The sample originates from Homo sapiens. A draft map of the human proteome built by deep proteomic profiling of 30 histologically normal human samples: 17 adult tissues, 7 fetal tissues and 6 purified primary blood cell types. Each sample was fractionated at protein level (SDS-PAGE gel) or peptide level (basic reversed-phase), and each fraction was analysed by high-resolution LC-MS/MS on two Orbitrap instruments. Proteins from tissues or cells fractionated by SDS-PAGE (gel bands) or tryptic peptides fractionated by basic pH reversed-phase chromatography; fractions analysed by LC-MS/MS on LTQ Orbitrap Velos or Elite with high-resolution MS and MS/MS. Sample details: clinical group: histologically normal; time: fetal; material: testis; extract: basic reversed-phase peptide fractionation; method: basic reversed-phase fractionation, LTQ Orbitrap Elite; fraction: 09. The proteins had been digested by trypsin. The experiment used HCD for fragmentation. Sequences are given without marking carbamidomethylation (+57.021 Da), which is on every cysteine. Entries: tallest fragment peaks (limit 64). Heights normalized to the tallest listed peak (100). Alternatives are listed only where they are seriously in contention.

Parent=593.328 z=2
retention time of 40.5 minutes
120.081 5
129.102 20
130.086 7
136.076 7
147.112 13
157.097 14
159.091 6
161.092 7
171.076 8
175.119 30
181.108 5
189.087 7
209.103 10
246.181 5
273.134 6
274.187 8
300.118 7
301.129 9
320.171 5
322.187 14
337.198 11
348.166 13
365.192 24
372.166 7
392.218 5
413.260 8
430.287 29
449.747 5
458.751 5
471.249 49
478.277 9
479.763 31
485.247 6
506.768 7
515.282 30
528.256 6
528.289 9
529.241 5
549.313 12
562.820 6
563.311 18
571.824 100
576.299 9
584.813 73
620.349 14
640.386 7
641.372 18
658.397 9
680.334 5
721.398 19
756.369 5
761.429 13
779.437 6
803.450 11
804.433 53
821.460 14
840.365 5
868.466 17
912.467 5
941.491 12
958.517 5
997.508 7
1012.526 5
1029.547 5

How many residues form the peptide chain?
It has 9 residues.

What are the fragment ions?
175.119: y1 +R, 274.187: y2 +V, 430.287: y3 +R, 658.397: y5 +ID, 821.460: y6 +Y, 958.517: y7 +H, 479.763: y7++, 1029.547: y8 +A, 515.282: y8++, 157.097: b1 +(carb)-L, 365.192: b3 +AH, 528.256: b4 +Y, 756.369: b6 +ID, 912.467: b7 +R, 413.260: y3-NH3, 528.289: y4-NH3, 640.386: y5-H2O, 641.372: y5-NH3, 803.450: y6-H2O, 804.433: y6-NH3, 941.491: y7-NH3, 471.249: y7-NH3++, 1012.526: y8-NH3, 506.768: y8-NH3++, 129.102: a1, 337.198: a3, 584.813: p-NH3++, 181.108: int. AH-CO, 209.103: int. AH, 273.134: int. HY-CO, 301.129: int. HY, 372.166: int. AHY, 485.247: int. AHYI, 529.241: int. HYID, 136.076: imm(Y)

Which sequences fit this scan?
(carb)-LAHYIDRVR [99%]